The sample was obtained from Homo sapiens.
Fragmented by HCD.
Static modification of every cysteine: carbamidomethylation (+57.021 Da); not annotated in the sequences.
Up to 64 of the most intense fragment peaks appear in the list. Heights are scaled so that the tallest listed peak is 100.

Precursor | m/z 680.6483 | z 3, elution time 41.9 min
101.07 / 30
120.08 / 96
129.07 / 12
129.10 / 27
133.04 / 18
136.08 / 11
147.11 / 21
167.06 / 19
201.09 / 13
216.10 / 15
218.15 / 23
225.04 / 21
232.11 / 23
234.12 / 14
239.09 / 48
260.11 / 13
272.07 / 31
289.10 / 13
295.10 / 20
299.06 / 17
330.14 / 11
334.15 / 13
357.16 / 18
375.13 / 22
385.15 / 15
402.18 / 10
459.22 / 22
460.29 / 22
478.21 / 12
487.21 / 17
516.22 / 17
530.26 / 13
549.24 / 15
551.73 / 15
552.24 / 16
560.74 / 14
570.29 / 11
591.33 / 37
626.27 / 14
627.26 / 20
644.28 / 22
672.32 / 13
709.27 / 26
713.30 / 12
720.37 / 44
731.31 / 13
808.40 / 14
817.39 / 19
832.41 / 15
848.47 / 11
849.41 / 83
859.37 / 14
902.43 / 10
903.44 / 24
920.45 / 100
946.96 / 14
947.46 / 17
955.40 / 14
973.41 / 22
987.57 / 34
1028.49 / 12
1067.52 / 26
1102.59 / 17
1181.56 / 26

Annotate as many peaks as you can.
460.29 [y4]; 591.33 [y5 +M]; 720.37 [y6 +E]; 849.41 [y7 +E]; 920.45 [y8 +A]; 1067.52 [y9 +F]; 1181.56 [y10 +N]; 289.10 [b2 +QC]; 402.18 [b3 +L]; 516.22 [b4 +N]; 644.28 [b5 +Q]; 731.31 [b6 +S]; 859.37 [b7 +Q]; 973.41 [b8 +N]; 902.43 [y8-18]; 272.07 [b2-17]; 385.15 [b3-17]; 626.27 [b5-18]; 627.26 [b5-17]; 713.30 [b6-18]; 955.40 [b8-18]; 101.07 [a1]; 201.09 [int(AE)]; 216.10 [int(QS)]; 120.08 [imm. F]; 133.04 [imm. C(cam)]

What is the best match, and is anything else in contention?
1) QCLNQSQNFAEEMKAKN, 99%

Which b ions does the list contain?
b2, b3, b4, b5, b6, b7 and b8.

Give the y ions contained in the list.
y4, y5, y6, y7, y8, y9 and y10.

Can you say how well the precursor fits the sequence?
m/z (calc) = 680.6473; error = +1.5 ppm.

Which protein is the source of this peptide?
Centromere protein F (CENPF, P49454), residues 514 to 530.